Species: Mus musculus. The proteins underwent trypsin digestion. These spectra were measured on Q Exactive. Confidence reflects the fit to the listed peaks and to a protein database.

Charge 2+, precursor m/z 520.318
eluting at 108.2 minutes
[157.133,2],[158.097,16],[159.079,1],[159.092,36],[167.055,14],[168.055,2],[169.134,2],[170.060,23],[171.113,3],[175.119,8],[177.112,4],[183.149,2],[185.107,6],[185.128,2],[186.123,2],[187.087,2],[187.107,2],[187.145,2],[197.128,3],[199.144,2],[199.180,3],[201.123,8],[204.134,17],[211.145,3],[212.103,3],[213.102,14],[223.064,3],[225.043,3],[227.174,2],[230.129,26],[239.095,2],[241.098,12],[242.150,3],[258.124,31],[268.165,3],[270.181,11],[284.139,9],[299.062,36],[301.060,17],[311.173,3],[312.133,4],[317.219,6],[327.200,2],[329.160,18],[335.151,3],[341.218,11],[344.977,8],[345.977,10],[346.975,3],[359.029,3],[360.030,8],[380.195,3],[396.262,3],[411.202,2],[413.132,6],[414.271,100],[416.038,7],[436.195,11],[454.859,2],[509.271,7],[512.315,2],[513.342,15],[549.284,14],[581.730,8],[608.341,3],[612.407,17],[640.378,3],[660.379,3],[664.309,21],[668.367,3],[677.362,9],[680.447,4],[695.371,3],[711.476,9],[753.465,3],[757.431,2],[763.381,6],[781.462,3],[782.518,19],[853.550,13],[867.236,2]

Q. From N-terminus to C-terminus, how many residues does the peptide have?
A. 10 residues.

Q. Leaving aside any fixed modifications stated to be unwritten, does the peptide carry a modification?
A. Nope.

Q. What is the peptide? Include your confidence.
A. WAAVVVPLGK, probability 0.99

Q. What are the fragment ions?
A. 414.271 -> y4, 159.092 -> imm(W), 258.124 -> b2, 230.129 -> a2, 782.518 -> y8, 329.160 -> b3, 204.134 -> y2, 612.407 -> y6, 513.342 -> y5, 853.550 -> y9, 270.181 -> AVV internal, 341.218 -> AAVV internal, 711.476 -> y7, 317.219 -> y3, 242.150 -> AAV internal, 171.113 -> AV internal, 268.165 -> PLG internal, 396.262 -> y4-H2O, 211.145 -> PL internal, 186.123 -> y2-H2O, 183.149 -> PL-CO internal, 187.107 -> y2-NH3, 199.144 -> VV internal
Apparently also in the isolation window: VPTPNVSVVDLTC[Carbamidomethyl]R, 3+, precursor 519.61. Ions: 175.119 -> y1, 197.128 -> b2, 335.151 -> y2, 436.195 -> y3, 509.271 -> b5, 549.284 -> y4, 608.341 -> b6, 664.309 -> y5, 695.371 -> b7, 763.381 -> y6